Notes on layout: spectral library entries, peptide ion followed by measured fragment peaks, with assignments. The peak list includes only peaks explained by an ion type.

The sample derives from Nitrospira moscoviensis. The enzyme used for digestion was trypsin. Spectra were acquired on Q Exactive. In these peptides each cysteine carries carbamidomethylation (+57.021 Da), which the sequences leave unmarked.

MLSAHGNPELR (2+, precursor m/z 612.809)
-----
    104.053 : 370 "immonium M"
    110.071 : 741 "immonium H"
    175.118 : 276 "y1"
    217.135 : 1000 "a2"
    245.130 : 312 "b2"
    288.202 : 549 "y2"
    411.711 : 850 "y7++"
    514.293 : 393 "y4"
    685.361 : 785 "y6"
    822.412 : 500 "y7"
    893.440 : 278 "y8"
    980.471 : 349 "y9"
-----
ID confidence: very strong

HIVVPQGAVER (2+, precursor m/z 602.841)
-----
    86.097 : 476 "immonium L/I"
    110.071 : 766 "immonium H"
    175.119 : 400 "y1"
    223.154 : 1000 "a2"
    251.149 : 539 "b2"
    332.205 : 258 "b3-H2O"
    350.217 : 205 "b3"
    474.261 : 168 "y4"
    756.388 : 499 "y7"
    855.454 : 208 "y8"
    954.537 : 619 "y9"
-----
ID confidence: very strong